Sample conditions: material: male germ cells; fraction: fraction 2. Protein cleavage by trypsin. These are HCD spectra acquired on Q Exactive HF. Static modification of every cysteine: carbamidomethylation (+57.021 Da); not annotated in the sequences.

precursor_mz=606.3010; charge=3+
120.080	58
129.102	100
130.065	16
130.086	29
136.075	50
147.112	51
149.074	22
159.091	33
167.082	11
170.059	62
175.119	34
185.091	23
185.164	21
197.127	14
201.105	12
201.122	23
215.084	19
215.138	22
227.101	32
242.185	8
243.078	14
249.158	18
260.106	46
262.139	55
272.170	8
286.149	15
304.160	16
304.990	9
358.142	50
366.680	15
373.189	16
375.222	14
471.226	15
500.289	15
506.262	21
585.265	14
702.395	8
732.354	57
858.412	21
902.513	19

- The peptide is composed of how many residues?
  Its length is 15 residues.

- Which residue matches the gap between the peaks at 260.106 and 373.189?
  The interval measures 113.083 and matches leucine or isoleucine (L/I), residue mass 113.084.

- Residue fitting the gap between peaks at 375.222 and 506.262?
  Here the gap is 131.040, a match for methionine (M) with its residue mass of 131.040.

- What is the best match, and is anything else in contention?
  1. MQLKPMEINPEMLN[Deamidated]K (confident)

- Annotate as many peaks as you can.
  - 129.10: y1-H2O
- 130.09: y1-NH3
- 147.11: y1
- 243.08: b2-NH3
- 260.11: b2
- 262.14: y2
- 358.14: int(PME)
- 366.68: y6^2
- 373.19: b3
- 375.22: y3
- 471.23: int(PMEI)
- 506.26: y4
- 585.27: int(PMEIN)
- 732.35: y6
- 858.41: b7